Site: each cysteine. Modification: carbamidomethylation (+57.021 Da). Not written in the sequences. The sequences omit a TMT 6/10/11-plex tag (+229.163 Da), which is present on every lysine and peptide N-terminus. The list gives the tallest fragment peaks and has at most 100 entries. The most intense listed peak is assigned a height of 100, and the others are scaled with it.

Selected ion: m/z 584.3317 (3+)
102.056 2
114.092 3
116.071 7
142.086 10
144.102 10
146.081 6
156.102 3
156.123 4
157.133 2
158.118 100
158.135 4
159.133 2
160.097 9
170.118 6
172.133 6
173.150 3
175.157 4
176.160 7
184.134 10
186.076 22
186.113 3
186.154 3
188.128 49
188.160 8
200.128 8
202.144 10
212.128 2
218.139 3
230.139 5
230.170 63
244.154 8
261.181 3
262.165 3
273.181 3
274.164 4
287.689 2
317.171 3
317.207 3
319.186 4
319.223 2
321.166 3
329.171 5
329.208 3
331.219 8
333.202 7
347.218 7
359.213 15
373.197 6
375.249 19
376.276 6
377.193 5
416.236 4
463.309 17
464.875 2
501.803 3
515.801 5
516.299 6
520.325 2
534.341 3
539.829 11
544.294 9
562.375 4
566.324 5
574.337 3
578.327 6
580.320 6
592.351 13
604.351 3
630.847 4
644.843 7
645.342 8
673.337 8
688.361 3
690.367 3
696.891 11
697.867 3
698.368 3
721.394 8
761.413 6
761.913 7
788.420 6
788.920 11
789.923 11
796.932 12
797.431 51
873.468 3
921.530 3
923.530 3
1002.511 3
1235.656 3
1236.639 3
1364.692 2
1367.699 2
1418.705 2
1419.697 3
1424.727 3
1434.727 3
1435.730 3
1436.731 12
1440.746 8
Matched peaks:
102.056 immonium E
230.170 intact tag
331.219 a1
359.213 b1
376.276 y1
416.236 b2
463.309 y2
515.801 b5^2
516.299 a3
539.829 y5^2
544.294 b3
574.337 y3-H2O
578.327 prec-H2O^3
580.320 b6^2
592.351 y3
604.351 y6^2
644.843 b7^2
645.342 a4
673.337 b4
688.361 b8^2
696.891 y8^2
721.394 y4
Leading candidate: EGQEKEESK (prob. 0.99)
Precursor error: +0.9 ppm | Share of listed intensity explained: 27% | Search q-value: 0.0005 | Protein match: 26S proteasome non-ATPase regulatory subunit 7 (Psmd7, P26516) | Species: Mus musculus | Observed mass: 1749.973 Da

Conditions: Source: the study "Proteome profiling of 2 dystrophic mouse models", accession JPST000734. The sample comes from Mus musculus. Experimental condition: strain: C57BL/6 background; material: tibialis anterior muscle; health: mixed: healthy and Duchenne muscular dystrophy models; multiplexed genotypes: wild type, mdx, mdx52 (3 mice each); fraction: IEF fraction 49. The protease used was trypsin. Setup: Q Exactive, HCD.